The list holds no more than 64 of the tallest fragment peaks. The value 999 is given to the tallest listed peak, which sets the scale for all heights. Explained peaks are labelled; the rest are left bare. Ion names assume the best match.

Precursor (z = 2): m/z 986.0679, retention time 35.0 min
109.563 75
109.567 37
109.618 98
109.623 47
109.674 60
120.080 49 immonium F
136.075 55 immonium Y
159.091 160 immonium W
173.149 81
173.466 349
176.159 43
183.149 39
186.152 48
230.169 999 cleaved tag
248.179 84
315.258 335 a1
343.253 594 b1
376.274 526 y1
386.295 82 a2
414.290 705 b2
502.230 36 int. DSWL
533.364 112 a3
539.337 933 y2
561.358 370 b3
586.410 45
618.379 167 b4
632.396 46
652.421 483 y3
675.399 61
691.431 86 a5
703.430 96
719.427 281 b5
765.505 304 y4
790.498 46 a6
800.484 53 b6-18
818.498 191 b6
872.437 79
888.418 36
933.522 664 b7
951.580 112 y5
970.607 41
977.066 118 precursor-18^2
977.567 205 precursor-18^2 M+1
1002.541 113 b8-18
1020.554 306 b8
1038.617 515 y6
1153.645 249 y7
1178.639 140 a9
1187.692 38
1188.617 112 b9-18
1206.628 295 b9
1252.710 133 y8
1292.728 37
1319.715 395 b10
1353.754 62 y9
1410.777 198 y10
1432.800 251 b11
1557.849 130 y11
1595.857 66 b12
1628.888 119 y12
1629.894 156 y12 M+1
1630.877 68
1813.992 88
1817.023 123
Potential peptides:
- (tmt)-LAFGTVDSWLIYK(tmt): 99%
Chemical formula: C90[13C]8H149N17[15N]2O23
Calculated mass: 1970.1283 Da
Precursor error: -3.6 ppm
Cleavages seen: 12 of 12
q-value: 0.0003
Protein match: glycerol kinase (CTHT_0042250, G0SAG9)
Protein positions: 225-237
Organism: Chaetomium thermophilum
Stretches of unproven order: none

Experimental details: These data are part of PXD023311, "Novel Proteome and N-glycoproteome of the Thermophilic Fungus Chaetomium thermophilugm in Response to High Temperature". The origin of the sample is Thermochaetoides thermophila. Sample conditions: strain: CGMCC 3.17990; material: mycelium; medium: CCM medium; time: 3 days growth; temperature: 30, 50 and 55 °C mixed in one TMT set; fraction: 8. Enzymatic digestion was performed using trypsin. Fragmentation by HCD; spectra measured on Q Exactive Plus.